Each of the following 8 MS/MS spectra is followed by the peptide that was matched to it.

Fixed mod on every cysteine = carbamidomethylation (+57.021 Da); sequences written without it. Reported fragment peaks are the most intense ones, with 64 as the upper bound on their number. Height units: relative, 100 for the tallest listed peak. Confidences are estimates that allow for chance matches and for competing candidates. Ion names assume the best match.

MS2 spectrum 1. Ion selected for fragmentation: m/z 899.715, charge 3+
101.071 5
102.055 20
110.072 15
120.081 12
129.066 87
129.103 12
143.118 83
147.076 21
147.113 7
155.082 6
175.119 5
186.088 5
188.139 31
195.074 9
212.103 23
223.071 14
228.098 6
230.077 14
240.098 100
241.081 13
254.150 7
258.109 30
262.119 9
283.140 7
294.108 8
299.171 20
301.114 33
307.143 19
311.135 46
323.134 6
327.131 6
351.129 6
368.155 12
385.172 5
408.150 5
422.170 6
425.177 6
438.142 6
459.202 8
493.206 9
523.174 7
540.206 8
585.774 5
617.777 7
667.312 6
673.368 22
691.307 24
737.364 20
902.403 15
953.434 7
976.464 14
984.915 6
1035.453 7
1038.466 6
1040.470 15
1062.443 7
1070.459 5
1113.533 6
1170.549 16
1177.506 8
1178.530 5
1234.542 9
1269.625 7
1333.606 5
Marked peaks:
147.113 y1 +K
737.364 y6
953.434 y8 +TD
1040.470 y9 +S
1177.506 y10 +H
1234.542 y11 +G
617.777 y11(2+)
1333.606 y12 +V
667.312 y12(2+)
1070.459 y19(2+)
258.109 b2 +EQ
129.103 y1-H2O
493.206 y4-NH3
976.464 y9-CH4SO
1113.533 y10-CH4SO
1170.549 y11-CH4SO
585.774 y11-CH4SO(2+)
1269.625 y12-CH4SO
1038.466 y19-CH4SO(2+)
240.098 b2-H2O
241.081 b2-NH3
311.135 b3-H2O
368.155 b4-H2O
425.177 b5-H2O
540.206 b6-H2O
102.055 a1
186.088 int. AGG
230.077 int. GGD
301.114 int. AGGD
101.071 imm. Q
110.072 imm. H
120.081 imm. F
Interpretation: EQAGGDATENFEDVGHSTDAREM[Oxidation]SK
Assignment confidence: highly likely
Other candidates: none in contention

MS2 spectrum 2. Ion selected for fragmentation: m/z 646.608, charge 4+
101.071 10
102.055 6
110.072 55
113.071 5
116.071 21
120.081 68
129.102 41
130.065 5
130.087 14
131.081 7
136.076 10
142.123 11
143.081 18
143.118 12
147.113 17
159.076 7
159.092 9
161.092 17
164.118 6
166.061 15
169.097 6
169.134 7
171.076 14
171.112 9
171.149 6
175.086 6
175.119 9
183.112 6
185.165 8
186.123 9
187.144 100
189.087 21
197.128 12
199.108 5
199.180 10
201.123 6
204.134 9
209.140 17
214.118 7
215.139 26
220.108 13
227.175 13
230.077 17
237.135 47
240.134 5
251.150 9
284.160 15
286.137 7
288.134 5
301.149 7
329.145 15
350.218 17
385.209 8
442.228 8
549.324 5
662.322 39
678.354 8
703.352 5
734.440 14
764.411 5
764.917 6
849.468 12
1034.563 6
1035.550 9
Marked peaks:
147.113 y1 +K
549.324 y5
734.440 y7 +GK
849.468 y8 +D
1035.550 y9 +W
764.411 y13(2+)
1034.563 y19(2+)
189.087 b2 +ST
129.102 y1-H2O
130.087 y1-NH3
171.076 b2-H2O
284.160 b3-H2O
385.209 b4-H2O
161.092 a2
214.118 int. GGV
230.077 int. DGG
286.137 int. LDG
301.149 int. DGK
329.145 int. DGGV
350.218 int. LVH
101.071 imm. Q
110.072 imm. H
159.092 imm. W
764.917 y13(2+) M+1
Interpretation: STITLDGGVLVHVQKWDGKSTTIK
Assignment confidence: highly likely
Other candidates: none in contention

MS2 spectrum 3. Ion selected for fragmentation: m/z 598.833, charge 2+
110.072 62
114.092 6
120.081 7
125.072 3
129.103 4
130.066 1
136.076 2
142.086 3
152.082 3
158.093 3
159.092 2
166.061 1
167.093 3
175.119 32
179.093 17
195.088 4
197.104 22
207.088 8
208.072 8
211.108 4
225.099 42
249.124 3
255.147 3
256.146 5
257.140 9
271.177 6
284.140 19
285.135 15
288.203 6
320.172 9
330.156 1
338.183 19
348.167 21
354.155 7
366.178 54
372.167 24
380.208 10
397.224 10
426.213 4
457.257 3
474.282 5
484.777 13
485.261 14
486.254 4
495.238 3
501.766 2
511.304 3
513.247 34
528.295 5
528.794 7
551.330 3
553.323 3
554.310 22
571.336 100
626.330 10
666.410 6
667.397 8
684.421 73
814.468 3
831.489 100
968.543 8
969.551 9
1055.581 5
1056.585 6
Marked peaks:
175.119 y1 +R
288.203 y2 +I
474.282 y3 +W
571.336 y4 +P
684.421 y5 +L
831.489 y6 +F
968.543 y7 +H
484.777 y7(2+)
1055.581 y8 +S
528.295 y8(2+)
142.086 b1 +[Acetyl]-V
366.178 b3 +SH
513.247 b4 +F
626.330 b5 +L
158.093 y1-NH3
271.177 y2-NH3
457.257 y3-NH3
553.323 y4-H2O
554.310 y4-NH3
667.397 y5-NH3
814.468 y6-NH3
211.108 b2-H2O
348.167 b3-H2O
495.238 b4-H2O
114.092 a1
338.183 a3
197.104 int. SH-CO
207.088 int. SH-H2O
225.099 int. SH
256.146 int. PW-CO
257.140 int. HF-CO
284.140 int. PW
285.135 int. HF
354.155 int. SHF-H2O
372.167 int. SHF
397.224 int. LPW
110.072 imm. H
120.081 imm. F
159.092 imm. W
969.551 y7 M+1
1056.585 y8 M+1
Interpretation: [Acetyl]-VSHFLPWIR
Assignment confidence: almost certain
Other candidates: none in contention

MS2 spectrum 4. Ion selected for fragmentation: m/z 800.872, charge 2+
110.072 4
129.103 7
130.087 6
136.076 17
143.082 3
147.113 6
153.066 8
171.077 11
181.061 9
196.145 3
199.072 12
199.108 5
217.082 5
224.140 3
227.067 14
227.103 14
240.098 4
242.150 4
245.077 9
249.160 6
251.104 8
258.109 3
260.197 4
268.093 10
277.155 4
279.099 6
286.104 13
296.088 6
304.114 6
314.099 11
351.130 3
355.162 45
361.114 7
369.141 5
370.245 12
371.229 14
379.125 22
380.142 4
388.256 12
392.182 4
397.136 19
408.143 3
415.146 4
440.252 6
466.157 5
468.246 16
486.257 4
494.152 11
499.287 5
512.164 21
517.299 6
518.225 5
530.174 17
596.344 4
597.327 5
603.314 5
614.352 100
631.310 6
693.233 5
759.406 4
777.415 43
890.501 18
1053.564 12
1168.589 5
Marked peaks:
147.113 y1 +K
260.197 y2 +L
388.256 y3 +Q
517.299 y4 +E
614.352 y5 +P
777.415 y6 +Y
890.501 y7 +L
1053.564 y8 +Y
1168.589 y9 +D
245.077 b2 +EN[Deamidated]
129.103 y1-H2O
130.087 y1-NH3
370.245 y3-H2O
371.229 y3-NH3
499.287 y4-H2O
596.344 y5-H2O
597.327 y5-NH3
759.406 y6-H2O
227.067 b2-H2O
314.099 b3-H2O
415.146 b4-H2O
530.174 b5-H2O
693.233 b6-H2O
217.082 a2
304.114 a3
199.108 int. PE-CO
227.103 int. PE
240.098 int. EQ-H2O
242.150 int. QL
249.160 int. YL-CO
251.104 int. DY-CO
258.109 int. EQ
277.155 int. YL
279.099 int. DY
355.162 int. PEQ
392.182 int. DYL
468.246 int. PEQL
518.225 int. YPEQ
136.076 imm. Y
Interpretation: EN[Deamidated]STDYLYPEQLK
Assignment confidence: almost certain
Other candidates: none in contention

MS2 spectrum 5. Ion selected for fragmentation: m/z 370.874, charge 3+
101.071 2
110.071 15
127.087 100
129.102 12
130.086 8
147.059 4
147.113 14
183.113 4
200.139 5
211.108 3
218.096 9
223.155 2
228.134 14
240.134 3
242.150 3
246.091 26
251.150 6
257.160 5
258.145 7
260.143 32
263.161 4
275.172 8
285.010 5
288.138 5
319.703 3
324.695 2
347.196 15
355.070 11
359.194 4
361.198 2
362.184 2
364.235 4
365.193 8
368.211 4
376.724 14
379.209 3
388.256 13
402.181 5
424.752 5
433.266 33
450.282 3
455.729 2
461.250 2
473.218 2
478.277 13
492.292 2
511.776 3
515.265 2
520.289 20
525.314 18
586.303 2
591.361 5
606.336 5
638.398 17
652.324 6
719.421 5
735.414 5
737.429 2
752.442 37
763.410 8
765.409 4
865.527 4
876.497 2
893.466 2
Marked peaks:
147.113 y1 +K
275.172 y2 +Q
388.256 y3 +I
525.314 y4 +H
263.161 y4(2+)
638.398 y5 +L
319.703 y5(2+)
752.442 y6 +N
376.724 y6(2+)
865.527 y7 +I
433.266 y7(2+)
246.091 b2 +[Carbamyl]-AM
473.218 b4 +IN
586.303 b5 +L
362.184 b6(2+) +H
129.102 y1-H2O
130.086 y1-NH3
257.160 y2-H2O
258.145 y2-NH3
735.414 y6-NH3
368.211 y6-NH3(2+)
424.752 y7-NH3(2+)
218.096 a2
200.139 int. IN-CO
223.155 int. LH-CO
228.134 int. IN
242.150 int. IQ
251.150 int. LH
364.235 int. LHI
365.193 int. NLH
379.209 int. HIQ
478.277 int. INLH
492.292 int. LHIQ
101.071 imm. Q
110.071 imm. H
Interpretation: [Carbamyl]-AMINLHIQK
Assignment confidence: almost certain
Other candidates: none in contention

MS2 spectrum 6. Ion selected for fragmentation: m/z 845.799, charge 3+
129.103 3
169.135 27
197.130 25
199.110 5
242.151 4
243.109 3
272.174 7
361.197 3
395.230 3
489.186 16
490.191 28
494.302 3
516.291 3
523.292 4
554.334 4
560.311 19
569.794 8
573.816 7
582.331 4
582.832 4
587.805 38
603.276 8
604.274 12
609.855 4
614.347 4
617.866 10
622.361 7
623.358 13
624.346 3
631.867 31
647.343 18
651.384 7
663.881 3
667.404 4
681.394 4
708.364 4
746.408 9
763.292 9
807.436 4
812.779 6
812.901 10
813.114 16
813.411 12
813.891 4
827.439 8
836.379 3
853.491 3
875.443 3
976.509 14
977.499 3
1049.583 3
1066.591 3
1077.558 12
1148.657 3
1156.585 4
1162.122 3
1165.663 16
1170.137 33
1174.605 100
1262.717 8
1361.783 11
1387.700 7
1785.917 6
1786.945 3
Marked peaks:
560.311 y5
647.343 y6 +S
746.408 y7 +V
875.443 y8 +E
976.509 y9 +T
1077.558 y10 +T
1174.605 y11 +P
587.805 y11(2+)
1387.700 y13 +NV
1785.917 y17
1170.137 y22(2+)
812.779 y23(3+) +P
197.130 b2 +VP
395.230 b4 +PT
494.302 b5 +V
622.361 b6 +Q
1049.583 b10
1148.657 b11 +V
1262.717 b12 +N
631.867 b12(2+)
1361.783 b13 +V
681.394 b13(2+)
129.103 y1-H2O
1156.585 y11-H2O
516.291 b10-H2O(2+)
623.358 b12-NH3(2+)
169.135 a2
199.110 int. PT
523.292 int. PPTVQ
554.334 int. PTVQK
651.384 int. PPTVQK
813.114 y23(3+) M+1
Interpretation: VPPTVQKPTTVNVPTTEVSPTSQK
Assignment confidence: almost certain
Other candidates: none in contention

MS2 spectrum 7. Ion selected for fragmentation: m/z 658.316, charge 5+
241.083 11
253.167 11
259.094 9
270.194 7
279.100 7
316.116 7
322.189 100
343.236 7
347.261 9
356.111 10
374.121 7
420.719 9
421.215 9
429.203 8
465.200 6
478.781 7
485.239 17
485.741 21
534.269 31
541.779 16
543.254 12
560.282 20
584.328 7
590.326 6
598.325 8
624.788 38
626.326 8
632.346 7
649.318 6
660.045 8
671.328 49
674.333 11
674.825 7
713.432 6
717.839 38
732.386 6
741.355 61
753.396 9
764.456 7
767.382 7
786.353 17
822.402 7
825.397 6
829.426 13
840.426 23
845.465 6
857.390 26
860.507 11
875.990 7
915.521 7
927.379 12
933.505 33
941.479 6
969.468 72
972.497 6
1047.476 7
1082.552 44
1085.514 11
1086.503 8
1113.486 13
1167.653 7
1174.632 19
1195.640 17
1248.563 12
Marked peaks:
322.189 y2 +FR
534.269 y4 +PD
671.328 y5 +H
786.353 y6 +D
857.390 y7 +A
429.203 y7(2+)
485.741 y8(2+) +I
1085.514 y9 +D
543.254 y9(2+)
1248.563 y10 +Y
624.788 y10(2+)
674.333 y11(2+) +V
717.839 y12(2+) +S
767.382 y13(2+) +V
270.194 b2 +LR
626.326 b6
741.355 b7 +D
840.426 b8 +V
420.719 b8(2+)
969.468 b9 +E
485.239 b9(2+)
1082.552 b10 +L
541.779 b10(2+)
1195.640 b11 +I
598.325 b11(2+)
253.167 b2-NH3
822.402 b8-H2O
941.479 a9
241.083 int. EE-H2O
259.094 int. EE
279.100 int. YD
316.116 int. GEE
356.111 int. EED-H2O
374.121 int. EED
465.200 int. SVYD
Interpretation: LRPSGDDVELIGEEEDVSVYDIADHPDFR
Assignment confidence: almost certain
Other candidates: none in contention

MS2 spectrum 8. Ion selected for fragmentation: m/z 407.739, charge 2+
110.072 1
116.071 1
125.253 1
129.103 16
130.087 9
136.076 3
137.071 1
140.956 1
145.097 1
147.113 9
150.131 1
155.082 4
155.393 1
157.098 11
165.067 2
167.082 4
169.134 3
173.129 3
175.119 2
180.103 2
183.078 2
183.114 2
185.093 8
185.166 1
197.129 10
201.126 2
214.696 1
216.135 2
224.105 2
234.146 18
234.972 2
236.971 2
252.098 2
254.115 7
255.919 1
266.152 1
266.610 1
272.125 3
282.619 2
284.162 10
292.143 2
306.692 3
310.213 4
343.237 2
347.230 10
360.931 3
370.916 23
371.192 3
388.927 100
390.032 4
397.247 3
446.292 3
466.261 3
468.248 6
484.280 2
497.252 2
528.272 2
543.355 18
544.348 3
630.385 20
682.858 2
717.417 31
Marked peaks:
147.113 y1 +K
234.146 y2 +S
347.230 y3 +I
543.355 y5 +PV
630.385 y6 +S
717.417 y7 +S
185.093 b2 +PS
272.125 b3 +S
468.248 b5 +PV
129.103 y1-H2O
130.087 y1-NH3
216.135 y2-H2O
306.692 y6-H2O(2+)
167.082 b2-H2O
254.115 b3-H2O
157.098 a2
266.152 int. SPV-H2O
284.162 int. SPV
310.213 int. PVI
371.192 int. SSPV
397.247 int. SPVI
Interpretation: PSSPVISK
Assignment confidence: almost certain
Other candidates: none in contention

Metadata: The sample comes from Homo sapiens. Peptides were produced with trypsin as the protease. Fragmentation used: HCD.